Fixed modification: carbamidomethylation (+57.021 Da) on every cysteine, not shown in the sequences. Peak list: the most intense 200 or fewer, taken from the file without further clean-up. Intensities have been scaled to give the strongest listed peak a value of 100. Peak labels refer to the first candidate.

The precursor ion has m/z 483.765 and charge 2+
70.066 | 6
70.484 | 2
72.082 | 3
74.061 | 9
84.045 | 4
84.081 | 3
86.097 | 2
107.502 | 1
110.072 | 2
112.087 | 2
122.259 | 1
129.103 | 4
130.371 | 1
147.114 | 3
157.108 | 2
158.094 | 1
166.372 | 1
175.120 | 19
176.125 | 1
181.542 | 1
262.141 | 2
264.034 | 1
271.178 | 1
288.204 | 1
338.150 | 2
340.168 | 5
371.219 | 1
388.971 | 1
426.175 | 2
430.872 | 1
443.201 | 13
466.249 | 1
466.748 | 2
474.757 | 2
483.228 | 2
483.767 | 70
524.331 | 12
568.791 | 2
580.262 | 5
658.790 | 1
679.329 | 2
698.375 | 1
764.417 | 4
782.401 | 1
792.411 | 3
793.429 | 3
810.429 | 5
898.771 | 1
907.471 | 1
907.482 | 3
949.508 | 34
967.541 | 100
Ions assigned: 483.767 [parent++] | 175.120 [y1] | 443.201 [b4] | 524.331 [y4] | 580.262 [b5] | 810.429 [y7] | 340.168 [b6++] | 764.417 [a7] | 72.082 [imm V] | 792.411 [b7] | 112.087 [imm R-NH3] | 110.072 [imm H] | 426.175 [b4-NH3] | 679.329 [b6] | 474.757 [parent-H2O++] | 157.108 [y1-H2O] | 86.097 [imm L/I] | 271.178 [y2-NH3] | 288.204 [y2] | 176.125 [y1 M+1] | 158.094 [y1-NH3]
Suggested sequence: RGNDHVLR (99%)
Molecular formula: C39H67N17O12 | Explained intensity: 44% | Cleavages seen: 5 of 7 | Observed mass: 965.515 Da | Order not fixed by the main ion series: G2-D4

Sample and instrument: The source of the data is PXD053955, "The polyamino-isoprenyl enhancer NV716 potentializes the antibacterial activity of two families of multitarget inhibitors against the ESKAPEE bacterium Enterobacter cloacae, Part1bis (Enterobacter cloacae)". Origin (species): Enterobacter cloacae. Recorded for this sample: strain: ATCC 23355; material: cell lysate; extract: streptavidin enrichment of click-labelled proteins. The peptides come from proteins digested with trypsin. Data were collected on Q Exactive Plus. These are deconvoluted peaks, so an ion of higher charge, the precursor included, can appear at its 1+ m/z.